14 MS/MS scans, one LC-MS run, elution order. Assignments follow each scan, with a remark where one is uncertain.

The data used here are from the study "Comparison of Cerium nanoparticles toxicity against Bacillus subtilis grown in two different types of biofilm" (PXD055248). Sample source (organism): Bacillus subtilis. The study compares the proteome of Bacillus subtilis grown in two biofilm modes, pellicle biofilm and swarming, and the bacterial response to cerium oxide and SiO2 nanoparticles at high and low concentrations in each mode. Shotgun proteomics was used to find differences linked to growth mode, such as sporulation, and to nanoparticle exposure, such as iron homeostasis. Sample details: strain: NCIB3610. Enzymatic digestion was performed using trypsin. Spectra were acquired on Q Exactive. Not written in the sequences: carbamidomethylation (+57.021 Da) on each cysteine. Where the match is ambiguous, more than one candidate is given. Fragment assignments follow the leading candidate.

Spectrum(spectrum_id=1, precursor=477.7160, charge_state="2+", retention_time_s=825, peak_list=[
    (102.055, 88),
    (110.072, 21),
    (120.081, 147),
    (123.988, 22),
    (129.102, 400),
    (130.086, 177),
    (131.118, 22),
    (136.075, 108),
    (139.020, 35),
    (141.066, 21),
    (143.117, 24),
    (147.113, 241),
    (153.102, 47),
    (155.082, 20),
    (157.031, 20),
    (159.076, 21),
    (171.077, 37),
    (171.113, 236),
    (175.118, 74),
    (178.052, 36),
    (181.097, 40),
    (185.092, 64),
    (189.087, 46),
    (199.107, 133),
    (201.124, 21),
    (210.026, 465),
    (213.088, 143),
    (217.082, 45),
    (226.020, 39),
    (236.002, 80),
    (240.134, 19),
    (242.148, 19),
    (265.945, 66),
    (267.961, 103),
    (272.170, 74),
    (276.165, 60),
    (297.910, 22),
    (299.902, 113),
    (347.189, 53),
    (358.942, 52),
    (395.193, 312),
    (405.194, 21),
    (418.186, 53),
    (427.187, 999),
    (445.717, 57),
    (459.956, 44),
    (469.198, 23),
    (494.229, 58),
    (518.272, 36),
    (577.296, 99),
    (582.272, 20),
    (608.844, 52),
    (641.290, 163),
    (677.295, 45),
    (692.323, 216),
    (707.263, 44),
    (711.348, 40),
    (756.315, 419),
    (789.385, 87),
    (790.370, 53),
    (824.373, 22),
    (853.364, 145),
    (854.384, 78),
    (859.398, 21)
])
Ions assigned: 102.055 [imm E] | 120.081 [imm F] | 129.102 [y1-H2O] | 130.086 [y1-NH3] | 147.113 [y1] | 171.113 [a2] | 181.097 [b2-H2O] | 199.107 [b2] | 347.189 [y3] | 418.186 [y7-H2O++] | 427.187 [y7++] | 469.198 [parent-NH3++] | 494.229 [y4] | 577.296 [y5-CH4SO] | 641.290 [y5] | 692.323 [y6-CH4SO] | 707.263 [int(PDFM(+15.99)AE)] | 756.315 [y6] | 853.364 [y7]
Ranking:
  TPDFM(+15.99)AEK: near certain
Modified residues: oxidation on M5
From protein: Alkaline phosphatase 3 (phoB, P19405)
Species: Bacillus subtilis
Stretches of unproven order: A6-E7

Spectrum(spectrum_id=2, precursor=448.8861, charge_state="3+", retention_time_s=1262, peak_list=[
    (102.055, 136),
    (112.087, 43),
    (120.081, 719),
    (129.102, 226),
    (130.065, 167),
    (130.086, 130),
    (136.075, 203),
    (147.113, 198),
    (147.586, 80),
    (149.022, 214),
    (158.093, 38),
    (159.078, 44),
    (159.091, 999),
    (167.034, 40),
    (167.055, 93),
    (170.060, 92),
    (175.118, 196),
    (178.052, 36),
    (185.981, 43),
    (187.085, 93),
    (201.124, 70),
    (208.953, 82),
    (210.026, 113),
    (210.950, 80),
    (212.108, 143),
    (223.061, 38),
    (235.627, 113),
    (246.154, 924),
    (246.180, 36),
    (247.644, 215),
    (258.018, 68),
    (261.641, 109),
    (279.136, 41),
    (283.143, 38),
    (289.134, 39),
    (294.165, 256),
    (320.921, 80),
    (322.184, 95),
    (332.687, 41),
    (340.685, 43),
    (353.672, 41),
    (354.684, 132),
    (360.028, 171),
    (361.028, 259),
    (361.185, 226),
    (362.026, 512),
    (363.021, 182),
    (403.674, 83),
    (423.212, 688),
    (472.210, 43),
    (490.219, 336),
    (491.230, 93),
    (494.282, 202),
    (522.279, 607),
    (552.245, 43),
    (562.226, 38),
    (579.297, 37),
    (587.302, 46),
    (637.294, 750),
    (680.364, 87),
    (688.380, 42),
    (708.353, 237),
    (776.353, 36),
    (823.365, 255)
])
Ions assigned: 102.055 [imm E] | 112.087 [imm R-NH3] | 120.081 [imm F] | 147.586 [b2++] | 158.093 [y1-NH3] | 159.091 [imm W] | 175.118 [y1] | 212.108 [b3++] | 246.154 [y2] | 261.641 [b4++] | 294.165 [b2] | 354.684 [b5++] | 361.185 [y3] | 403.674 [y6-NH3++] | 423.212 [b3] | 472.210 [y4-H2O] | 490.219 [y4] | 494.282 [a4] | 522.279 [b4] | 637.294 [y5] | 680.364 [a5] | 708.353 [b5] | 823.365 [y6]
Ranking:
  RHEVWFEDAR: near certain
Modified residues: none
Stretches of unproven order: R1-H2

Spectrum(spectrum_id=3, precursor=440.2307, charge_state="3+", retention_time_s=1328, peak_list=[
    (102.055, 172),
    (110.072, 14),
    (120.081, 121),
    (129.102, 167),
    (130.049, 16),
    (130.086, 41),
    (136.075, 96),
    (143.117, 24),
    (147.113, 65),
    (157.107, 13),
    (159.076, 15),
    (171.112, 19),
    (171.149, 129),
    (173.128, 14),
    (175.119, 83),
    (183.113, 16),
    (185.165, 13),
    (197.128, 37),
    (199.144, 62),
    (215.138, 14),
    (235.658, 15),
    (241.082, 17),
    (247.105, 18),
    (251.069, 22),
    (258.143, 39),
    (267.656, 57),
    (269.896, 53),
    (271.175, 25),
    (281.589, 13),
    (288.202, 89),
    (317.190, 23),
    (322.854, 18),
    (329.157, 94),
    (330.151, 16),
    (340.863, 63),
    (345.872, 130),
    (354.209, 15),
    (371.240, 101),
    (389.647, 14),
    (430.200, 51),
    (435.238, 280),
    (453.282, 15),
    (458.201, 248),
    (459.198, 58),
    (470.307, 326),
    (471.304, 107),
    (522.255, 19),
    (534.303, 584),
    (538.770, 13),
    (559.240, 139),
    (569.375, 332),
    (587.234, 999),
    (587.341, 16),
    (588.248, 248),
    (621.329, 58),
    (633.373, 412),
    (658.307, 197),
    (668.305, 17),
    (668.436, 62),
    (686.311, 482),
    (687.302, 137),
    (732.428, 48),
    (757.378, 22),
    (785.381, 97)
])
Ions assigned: 102.055 [imm E] | 157.107 [y1-H2O] | 171.149 [int(VV-CO)] | 175.119 [y1] | 199.144 [int(VV)] | 235.658 [y4-CH4SO++] | 267.656 [y4++] | 271.175 [y2-NH3] | 288.202 [y2] | 317.190 [y5++] | 329.157 [b3] | 371.240 [y3-CH4SO] | 430.200 [a4] | 435.238 [y3] | 458.201 [b4] | 470.307 [y4-CH4SO] | 534.303 [y4] | 569.375 [y5-CH4SO] | 587.234 [b5] | 633.373 [y5] | 668.305 [b6-H2O] | 686.311 [b6] | 757.378 [a7] | 785.381 [b7]
Ranking:
  RGDEEVVVM(+15.99)IR: near certain
Modified residues: oxidation on M9
From protein: Heme-degrading monooxygenase HmoA (hmoA, O31534)
Species: Bacillus subtilis
Stretches of unproven order: R1-D3

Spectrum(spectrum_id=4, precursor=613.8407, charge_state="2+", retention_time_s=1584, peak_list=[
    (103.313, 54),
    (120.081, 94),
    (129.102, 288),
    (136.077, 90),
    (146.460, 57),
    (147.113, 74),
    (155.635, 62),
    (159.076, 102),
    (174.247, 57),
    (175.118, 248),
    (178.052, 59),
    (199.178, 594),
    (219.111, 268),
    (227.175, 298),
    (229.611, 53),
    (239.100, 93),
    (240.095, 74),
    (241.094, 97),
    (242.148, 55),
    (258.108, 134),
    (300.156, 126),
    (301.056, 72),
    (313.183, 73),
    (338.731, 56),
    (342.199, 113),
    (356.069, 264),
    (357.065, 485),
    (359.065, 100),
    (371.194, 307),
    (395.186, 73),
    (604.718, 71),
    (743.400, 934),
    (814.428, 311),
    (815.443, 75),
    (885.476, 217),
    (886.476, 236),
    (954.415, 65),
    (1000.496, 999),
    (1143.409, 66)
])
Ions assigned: 175.118 [y1] | 199.178 [a2] | 227.175 [b2] | 258.108 [int(DAA)] | 300.156 [int(LDA)] | 342.199 [b3] | 743.400 [y6] | 814.428 [y7] | 885.476 [y8] | 886.476 [y8 iso1] | 1000.496 [y9]
Ranking:
  ILDAAPQTLER: near certain
Modified residues: none
From protein: Uncharacterized spore protein YtfJ (ytfJ, O34806)
Species: Bacillus subtilis
Stretches of unproven order: P6-E10

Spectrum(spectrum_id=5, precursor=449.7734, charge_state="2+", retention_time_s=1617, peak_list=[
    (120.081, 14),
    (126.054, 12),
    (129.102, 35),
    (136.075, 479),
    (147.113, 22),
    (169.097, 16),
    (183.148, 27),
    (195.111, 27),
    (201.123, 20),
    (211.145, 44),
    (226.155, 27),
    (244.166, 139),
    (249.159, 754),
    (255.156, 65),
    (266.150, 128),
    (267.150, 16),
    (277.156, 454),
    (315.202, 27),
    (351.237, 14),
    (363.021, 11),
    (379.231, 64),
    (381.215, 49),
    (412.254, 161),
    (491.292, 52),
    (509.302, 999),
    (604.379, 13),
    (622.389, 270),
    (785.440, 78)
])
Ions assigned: 129.102 [y1-H2O] | 136.075 [imm Y] | 147.113 [y1] | 169.097 [int(PA)] | 183.148 [int(IP-CO)] | 195.111 [int(PP)] | 211.145 [int(IP)] | 226.155 [y2-H2O] | 244.166 [y2] | 249.159 [a2] | 255.156 [y5++] | 266.150 [int(PPA)] | 277.156 [b2] | 315.202 [y3] | 379.231 [int(IPPA)] | 412.254 [y4] | 509.302 [y5] | 622.389 [y6] | 785.440 [y7]
Ranking:
  LYIPPAPK: near certain
Modified residues: none
Stretches of unproven order: none

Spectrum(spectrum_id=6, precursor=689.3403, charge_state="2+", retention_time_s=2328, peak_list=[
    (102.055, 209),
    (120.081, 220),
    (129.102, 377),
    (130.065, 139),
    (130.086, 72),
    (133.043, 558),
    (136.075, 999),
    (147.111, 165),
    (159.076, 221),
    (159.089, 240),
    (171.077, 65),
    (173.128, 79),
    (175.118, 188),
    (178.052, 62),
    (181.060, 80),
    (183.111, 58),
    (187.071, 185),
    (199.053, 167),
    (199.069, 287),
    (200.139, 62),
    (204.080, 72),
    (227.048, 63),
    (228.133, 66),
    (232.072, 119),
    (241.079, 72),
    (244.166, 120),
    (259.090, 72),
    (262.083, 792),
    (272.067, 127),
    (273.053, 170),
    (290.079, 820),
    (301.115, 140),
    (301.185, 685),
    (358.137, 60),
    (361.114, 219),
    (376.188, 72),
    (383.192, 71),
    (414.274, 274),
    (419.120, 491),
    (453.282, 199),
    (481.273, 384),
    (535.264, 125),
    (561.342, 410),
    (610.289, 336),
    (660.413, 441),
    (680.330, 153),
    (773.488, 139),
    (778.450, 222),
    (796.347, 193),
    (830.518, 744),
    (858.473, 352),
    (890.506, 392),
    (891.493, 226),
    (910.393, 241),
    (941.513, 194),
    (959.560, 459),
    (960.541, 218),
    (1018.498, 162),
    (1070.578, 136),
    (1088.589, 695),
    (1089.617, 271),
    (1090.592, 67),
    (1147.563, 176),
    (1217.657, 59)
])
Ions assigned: 102.055 [imm E] | 120.081 [imm F] | 129.102 [y1-H2O] | 130.086 [y1-NH3] | 133.043 [a1] | 147.111 [y1] | 159.076 [int(EG-CO)] | 187.071 [int(EG)] | 244.166 [y2] | 259.090 [int(EE)] | 262.083 [a2] | 272.067 [b2-H2O] | 290.079 [b2] | 301.185 [y3] | 414.274 [y4] | 419.120 [b3] | 561.342 [y5] | 660.413 [y6] | 680.330 [parent-H2O++] | 773.488 [y7] | 830.518 [y8] | 959.560 [y9] | 1070.578 [y10-H2O] | 1088.589 [y10] | 1217.657 [y11]
Ranking:
  CEEEGIVFIGPK: near certain
Modified residues: only the fixed ones
From protein: Pyruvate carboxylase (pyc, Q9KWU4)
Species: Bacillus subtilis
Stretches of unproven order: none

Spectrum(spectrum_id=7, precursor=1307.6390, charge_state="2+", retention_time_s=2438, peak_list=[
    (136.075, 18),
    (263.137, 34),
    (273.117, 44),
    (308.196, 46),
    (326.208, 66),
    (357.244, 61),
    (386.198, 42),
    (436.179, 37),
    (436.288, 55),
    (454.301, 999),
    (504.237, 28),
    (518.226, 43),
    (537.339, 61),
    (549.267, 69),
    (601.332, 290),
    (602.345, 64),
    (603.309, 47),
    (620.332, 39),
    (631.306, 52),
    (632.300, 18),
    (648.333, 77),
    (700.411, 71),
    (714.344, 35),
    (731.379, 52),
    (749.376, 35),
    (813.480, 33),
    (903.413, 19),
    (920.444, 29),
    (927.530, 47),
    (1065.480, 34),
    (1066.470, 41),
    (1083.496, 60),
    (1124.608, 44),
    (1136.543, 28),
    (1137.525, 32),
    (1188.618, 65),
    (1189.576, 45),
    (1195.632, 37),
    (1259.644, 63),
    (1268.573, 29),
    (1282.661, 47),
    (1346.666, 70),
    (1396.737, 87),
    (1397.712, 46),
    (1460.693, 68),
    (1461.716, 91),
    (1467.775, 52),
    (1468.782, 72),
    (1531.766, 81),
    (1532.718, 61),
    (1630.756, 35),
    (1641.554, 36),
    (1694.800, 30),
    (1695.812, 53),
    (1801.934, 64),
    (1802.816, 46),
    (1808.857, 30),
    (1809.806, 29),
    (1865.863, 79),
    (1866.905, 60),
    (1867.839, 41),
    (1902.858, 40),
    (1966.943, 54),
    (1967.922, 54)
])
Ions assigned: 136.075 [imm Y] | 263.137 [b2] | 273.117 [int(GTN)] | 308.196 [int(PPI)] | 357.244 [y3] | 386.198 [int(GTNL)] | 436.179 [int(YGTN)] | 436.288 [y4-H2O] | 454.301 [y4] | 518.226 [b5-NH3] | 537.339 [y5-CH4SO] | 601.332 [y5] | 620.332 [a6] | 631.306 [b6-NH3] | 648.333 [b6] | 700.411 [y6] | 731.379 [b7-H2O] | 749.376 [b7] | 813.480 [y7] | 903.413 [b9-NH3] | 920.444 [b9] | 927.530 [y8] | 1065.480 [b10-H2O] | 1066.470 [b10-NH3] | 1083.496 [b10] | 1124.608 [y10-CH4SO] | 1136.543 [b11-H2O] | 1137.525 [b11-NH3] | 1188.618 [y10] | 1259.644 [y11] | 1268.573 [b12] | 1346.666 [y12] | 1460.693 [y13] | 1531.766 [y14] | 1694.800 [y15] | 1695.812 [y15 iso1] | 1808.857 [y16] | 1865.863 [y17] | 1966.943 [y18]
Ranking:
  VYGTNLTGNYANSANM(+15.99)NLVM(+15.99)PPIK: near certain
Modified residues: oxidation on M16 and oxidation on M20
From protein: Bacillopeptidase F (bpr, P16397)
Species: Bacillus subtilis
Stretches of unproven order: V1-Y2, G3-L6, N15-M16, P22-K24

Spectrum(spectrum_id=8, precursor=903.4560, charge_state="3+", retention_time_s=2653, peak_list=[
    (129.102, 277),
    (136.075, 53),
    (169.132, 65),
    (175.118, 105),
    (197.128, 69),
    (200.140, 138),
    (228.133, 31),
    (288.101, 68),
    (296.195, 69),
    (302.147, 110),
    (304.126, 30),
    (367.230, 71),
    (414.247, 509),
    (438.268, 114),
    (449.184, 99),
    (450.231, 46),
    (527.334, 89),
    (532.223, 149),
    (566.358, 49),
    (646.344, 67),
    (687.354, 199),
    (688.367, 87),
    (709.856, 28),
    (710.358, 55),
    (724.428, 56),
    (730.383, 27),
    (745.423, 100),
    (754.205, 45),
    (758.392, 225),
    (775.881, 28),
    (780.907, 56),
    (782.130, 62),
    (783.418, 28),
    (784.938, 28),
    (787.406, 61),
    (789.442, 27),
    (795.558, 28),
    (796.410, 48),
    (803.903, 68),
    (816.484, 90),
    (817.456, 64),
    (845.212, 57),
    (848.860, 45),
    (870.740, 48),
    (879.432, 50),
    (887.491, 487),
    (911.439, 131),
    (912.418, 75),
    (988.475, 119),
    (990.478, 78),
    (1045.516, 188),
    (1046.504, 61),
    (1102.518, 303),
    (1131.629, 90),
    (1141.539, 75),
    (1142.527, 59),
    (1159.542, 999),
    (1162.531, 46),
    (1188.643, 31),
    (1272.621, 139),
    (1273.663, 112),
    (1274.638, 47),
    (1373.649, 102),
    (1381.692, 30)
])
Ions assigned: 136.075 [imm Y] | 169.132 [int(PV-CO)] | 175.118 [y1] | 197.128 [int(PV)] | 200.140 [int(AK)] | 228.133 [int(LGG)] | 296.195 [int(PVV)] | 302.147 [int(PFG)] | 304.126 [b3-H2O] | 367.230 [int(PVVA)] | 414.247 [y4] | 438.268 [int(PVVAA)] | 449.184 [int(PFGM(+15.99))] | 450.231 [b4] | 527.334 [y5] | 646.344 [b6] | 687.354 [y6] | 709.856 [b14-H2O++] | 710.358 [b14-NH3++] | 745.423 [b7] | 758.392 [y7] | 796.410 [y24+++] | 803.903 [b16++] | 879.432 [y18-CH4SO++] | 887.491 [b9] | 911.439 [y18++] | 988.475 [y9] | 1045.516 [y10] | 1102.518 [y11] | 1131.629 [b11] | 1141.539 [y12-H2O] | 1142.527 [y12-NH3] | 1159.542 [y12] | 1188.643 [b12] | 1272.621 [y13] | 1373.649 [y14]
Ranking:
  YSAKPVVAAPFGM(+15.99)TLGGGTEACLPAAR: near certain
Modified residues: oxidation on M13
From protein: Probable 3-hydroxyacyl-CoA dehydrogenase (fadN, O32178)
Species: Bacillus subtilis
Stretches of unproven order: Y1-A3, P5-V6, P10-F11, T19-E20, P24-A26

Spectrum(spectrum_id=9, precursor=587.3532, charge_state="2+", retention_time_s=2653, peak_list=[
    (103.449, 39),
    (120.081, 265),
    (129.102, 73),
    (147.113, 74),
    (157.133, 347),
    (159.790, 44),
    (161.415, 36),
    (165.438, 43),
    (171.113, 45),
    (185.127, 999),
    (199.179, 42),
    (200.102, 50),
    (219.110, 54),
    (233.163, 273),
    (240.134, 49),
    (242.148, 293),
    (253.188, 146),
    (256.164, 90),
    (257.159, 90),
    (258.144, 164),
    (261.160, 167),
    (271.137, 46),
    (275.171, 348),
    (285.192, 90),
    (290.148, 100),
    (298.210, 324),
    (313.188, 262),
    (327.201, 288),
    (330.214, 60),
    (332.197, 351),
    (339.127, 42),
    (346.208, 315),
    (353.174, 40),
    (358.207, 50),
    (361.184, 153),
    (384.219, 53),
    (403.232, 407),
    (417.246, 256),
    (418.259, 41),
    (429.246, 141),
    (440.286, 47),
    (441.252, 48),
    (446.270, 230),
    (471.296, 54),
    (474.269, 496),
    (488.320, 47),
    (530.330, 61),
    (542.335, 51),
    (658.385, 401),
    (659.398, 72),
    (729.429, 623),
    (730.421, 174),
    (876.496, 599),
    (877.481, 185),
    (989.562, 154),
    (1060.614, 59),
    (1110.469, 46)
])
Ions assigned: 120.081 [imm F] | 129.102 [y1-H2O] | 147.113 [y1] | 157.133 [a2] | 171.113 [int(GL)] | 185.127 [b2] | 200.102 [int(AQ)] | 219.110 [int(FA)] | 233.163 [int(LF-CO)] | 242.148 [int(AGL)] | 256.164 [int(LAA)] | 257.159 [y2-H2O] | 258.144 [y2-NH3] | 261.160 [int(LF)] | 275.171 [y2] | 290.148 [int(FAA)] | 298.210 [b3] | 313.188 [int(AAGL)] | 332.197 [int(ALF)] | 346.208 [y3] | 403.232 [int(ALFA)] | 417.246 [y4] | 530.330 [y5] | 658.385 [y7] | 729.429 [y8] | 876.496 [y9] | 989.562 [y10] | 1060.614 [y11]
Ranking:
  IALFAAGLAAQK: near certain
Modified residues: none
From protein: Probable acyl-CoA dehydrogenase (fadE, O32176)
Species: Bacillus subtilis
Stretches of unproven order: A6-G7

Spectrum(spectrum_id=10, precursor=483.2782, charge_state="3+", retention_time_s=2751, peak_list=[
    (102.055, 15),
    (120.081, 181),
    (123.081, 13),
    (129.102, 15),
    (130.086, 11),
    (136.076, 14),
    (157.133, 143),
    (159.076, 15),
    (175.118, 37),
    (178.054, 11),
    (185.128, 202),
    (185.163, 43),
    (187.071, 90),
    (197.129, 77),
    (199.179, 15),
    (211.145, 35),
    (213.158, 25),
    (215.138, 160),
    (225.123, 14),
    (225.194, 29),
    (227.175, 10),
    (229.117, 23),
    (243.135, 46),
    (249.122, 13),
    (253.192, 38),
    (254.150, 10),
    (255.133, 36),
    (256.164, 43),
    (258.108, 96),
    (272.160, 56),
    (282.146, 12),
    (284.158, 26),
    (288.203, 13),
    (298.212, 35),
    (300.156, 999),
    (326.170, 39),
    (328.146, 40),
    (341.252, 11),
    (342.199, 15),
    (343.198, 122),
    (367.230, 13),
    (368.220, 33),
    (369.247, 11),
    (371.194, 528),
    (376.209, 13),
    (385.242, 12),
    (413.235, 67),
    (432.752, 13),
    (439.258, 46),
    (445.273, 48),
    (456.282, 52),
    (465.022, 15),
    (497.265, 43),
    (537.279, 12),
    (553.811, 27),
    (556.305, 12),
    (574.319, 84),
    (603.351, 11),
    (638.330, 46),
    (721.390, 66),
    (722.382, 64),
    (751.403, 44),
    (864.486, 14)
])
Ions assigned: 102.055 [a1] | 175.118 [y1] | 215.138 [a2] | 225.123 [b2-H2O] | 243.135 [b2] | 342.199 [b3] | 376.209 [y6++] | 432.752 [y7++] | 497.265 [y8++] | 537.279 [y4] | 553.811 [y9++] | 603.351 [y10++] | 638.330 [y5] | 751.403 [y6] | 864.486 [y7]
Ranking:
  EIVLEILTSM(+15.99)KR: very likely
Modified residues: oxidation on M10
From protein: Delta-aminolevulinic acid dehydratase (hemB, P30950)
Species: Bacillus subtilis
Stretches of unproven order: E1-I2, S9-K11

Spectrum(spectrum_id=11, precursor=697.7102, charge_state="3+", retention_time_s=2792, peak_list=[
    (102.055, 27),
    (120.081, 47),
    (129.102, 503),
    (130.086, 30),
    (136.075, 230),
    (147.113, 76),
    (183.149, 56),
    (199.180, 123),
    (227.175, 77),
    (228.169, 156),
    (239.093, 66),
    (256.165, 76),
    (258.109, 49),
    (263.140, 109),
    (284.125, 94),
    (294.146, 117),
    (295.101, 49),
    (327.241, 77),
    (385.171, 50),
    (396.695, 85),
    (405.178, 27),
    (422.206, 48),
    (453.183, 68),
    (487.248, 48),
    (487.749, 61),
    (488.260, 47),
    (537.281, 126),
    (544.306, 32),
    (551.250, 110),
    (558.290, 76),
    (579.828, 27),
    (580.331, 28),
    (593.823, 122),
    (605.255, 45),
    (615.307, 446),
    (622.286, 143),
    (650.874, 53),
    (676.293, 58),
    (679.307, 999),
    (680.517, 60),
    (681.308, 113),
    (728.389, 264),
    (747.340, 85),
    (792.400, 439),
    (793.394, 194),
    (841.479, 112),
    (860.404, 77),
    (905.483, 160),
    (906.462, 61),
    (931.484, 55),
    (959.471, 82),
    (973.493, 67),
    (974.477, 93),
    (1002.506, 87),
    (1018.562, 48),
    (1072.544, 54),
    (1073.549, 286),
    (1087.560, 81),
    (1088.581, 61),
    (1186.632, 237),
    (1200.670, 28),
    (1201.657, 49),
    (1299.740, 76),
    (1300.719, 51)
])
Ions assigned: 102.055 [imm E] | 129.102 [y1-H2O] | 130.086 [y1-NH3] | 136.075 [imm Y] | 147.113 [y1] | 199.180 [int(LL-CO)] | 227.175 [int(LL)] | 228.169 [b2] | 256.165 [int(AAL)] | 258.109 [int(EQ)] | 284.125 [int(PGE)] | 294.146 [y2] | 327.241 [b3] | 385.171 [int(PGET)] | 396.695 [y7++] | 405.178 [y3-NH3] | 422.206 [y3] | 487.248 [y4-CH4SO] | 537.281 [b11++] | 551.250 [y4] | 558.290 [y5-CH4SO] | 593.823 [b12++] | 605.255 [y5-NH3] | 615.307 [y6-CH4SO] | 622.286 [y5] | 679.307 [y6] | 728.389 [y7-CH4SO] | 792.400 [y7] | 841.479 [y8-CH4SO] | 905.483 [y8] | 931.484 [b9] | 1002.506 [b10] | 1018.562 [y9] | 1073.549 [b11] | 1186.632 [b12] | 1299.740 [b13]
Ranking:
  VKVPGETGYAALLLGAEQM(+15.99)K: near certain
Modified residues: oxidation on M19
From protein: Probable 3-hydroxyacyl-CoA dehydrogenase (fadN, O32178)
Species: Bacillus subtilis
Stretches of unproven order: V1-K2, P4-Y9

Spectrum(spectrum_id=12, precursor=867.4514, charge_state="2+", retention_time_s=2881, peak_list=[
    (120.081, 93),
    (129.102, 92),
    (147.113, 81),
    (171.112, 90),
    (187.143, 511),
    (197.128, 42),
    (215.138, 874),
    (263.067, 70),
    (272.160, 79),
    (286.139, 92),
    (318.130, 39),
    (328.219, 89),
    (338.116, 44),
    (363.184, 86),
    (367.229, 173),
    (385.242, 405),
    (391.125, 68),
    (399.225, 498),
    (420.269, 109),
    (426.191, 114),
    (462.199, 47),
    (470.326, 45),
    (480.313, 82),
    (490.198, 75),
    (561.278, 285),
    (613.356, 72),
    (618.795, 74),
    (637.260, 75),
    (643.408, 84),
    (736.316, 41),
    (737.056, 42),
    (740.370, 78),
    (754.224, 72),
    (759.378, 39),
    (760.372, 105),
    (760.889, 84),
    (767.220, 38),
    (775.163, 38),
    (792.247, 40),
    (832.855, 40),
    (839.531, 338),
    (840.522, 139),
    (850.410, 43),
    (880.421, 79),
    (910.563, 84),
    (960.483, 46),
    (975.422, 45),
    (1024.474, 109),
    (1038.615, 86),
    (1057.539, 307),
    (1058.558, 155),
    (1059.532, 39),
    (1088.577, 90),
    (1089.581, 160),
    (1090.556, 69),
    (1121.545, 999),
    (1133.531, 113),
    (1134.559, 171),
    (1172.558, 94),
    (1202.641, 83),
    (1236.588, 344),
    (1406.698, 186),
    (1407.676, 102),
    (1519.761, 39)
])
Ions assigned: 129.102 [y1-H2O] | 147.113 [y1] | 171.112 [int(IG)] | 187.143 [a2] | 197.128 [b2-H2O] | 215.138 [b2] | 286.139 [int(GID)] | 328.219 [b3] | 363.184 [y3] | 367.229 [b4-H2O] | 385.242 [b4] | 399.225 [int(IGID)] | 480.313 [b5-H2O] | 561.278 [y11++] | 613.356 [b6] | 618.795 [y12++] | 1121.545 [y11] | 1236.588 [y12] | 1406.698 [y14] | 1519.761 [y15]
Ranking:
  TIIGIDPGSGIM(+15.99)SLTDK: very likely
Modified residues: oxidation on M12
From protein: Glycine betaine-binding protein OpuAC (opuAC, P46922)
Species: Bacillus subtilis
Stretches of unproven order: T1-I2, P7-L14, T15-D16

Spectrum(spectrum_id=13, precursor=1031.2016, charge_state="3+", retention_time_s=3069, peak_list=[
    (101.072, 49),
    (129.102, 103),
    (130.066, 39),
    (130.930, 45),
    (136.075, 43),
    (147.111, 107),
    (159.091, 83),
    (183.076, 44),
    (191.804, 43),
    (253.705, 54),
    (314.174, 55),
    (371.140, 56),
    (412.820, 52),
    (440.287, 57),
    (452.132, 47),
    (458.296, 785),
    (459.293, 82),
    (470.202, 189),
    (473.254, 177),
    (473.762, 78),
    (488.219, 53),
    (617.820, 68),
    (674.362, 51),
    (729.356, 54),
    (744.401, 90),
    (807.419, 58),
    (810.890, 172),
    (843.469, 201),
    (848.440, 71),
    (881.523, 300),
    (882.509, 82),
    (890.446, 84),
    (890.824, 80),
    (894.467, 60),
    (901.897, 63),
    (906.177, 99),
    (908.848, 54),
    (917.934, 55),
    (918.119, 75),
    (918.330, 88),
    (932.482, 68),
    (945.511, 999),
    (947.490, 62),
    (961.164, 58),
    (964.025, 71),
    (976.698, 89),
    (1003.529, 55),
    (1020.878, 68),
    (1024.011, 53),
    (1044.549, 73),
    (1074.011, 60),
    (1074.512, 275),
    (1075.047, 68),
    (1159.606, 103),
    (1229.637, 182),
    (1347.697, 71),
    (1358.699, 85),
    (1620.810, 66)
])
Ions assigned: 129.102 [y1-H2O] | 136.075 [imm Y] | 147.111 [y1] | 440.287 [y4-H2O] | 458.296 [y4] | 473.254 [y9++] | 617.820 [b12++] | 674.362 [b13++] | 744.401 [b8] | 810.890 [b16++] | 843.469 [b9] | 848.440 [y8] | 945.511 [y9] | 1044.549 [y10] | 1229.637 [y12] | 1347.697 [b13] | 1358.699 [y13] | 1620.810 [b16]
Ranking:
  KAGAIGM(+15.99)VVYNNLSGEIEANVPGM(+15.99)SVPTIK: very likely
Modified residues: oxidation on M7 and oxidation on M24
From protein: Minor extracellular protease Vpr (vpr, P29141)
Species: Bacillus subtilis
Stretches of unproven order: K1-V8, Y10-N12, S14-E16, A19-N20, G23-V26, P27-I29

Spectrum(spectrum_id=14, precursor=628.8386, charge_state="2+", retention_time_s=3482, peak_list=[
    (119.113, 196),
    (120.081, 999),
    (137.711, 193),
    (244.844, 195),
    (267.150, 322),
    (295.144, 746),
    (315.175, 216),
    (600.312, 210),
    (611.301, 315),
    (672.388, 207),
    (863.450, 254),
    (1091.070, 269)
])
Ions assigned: 120.081 [imm F] | 267.150 [a2] | 295.144 [b2] | 863.450 [y7]
Ranking:
  FFVVM(+15.99)ELLSR: toss-up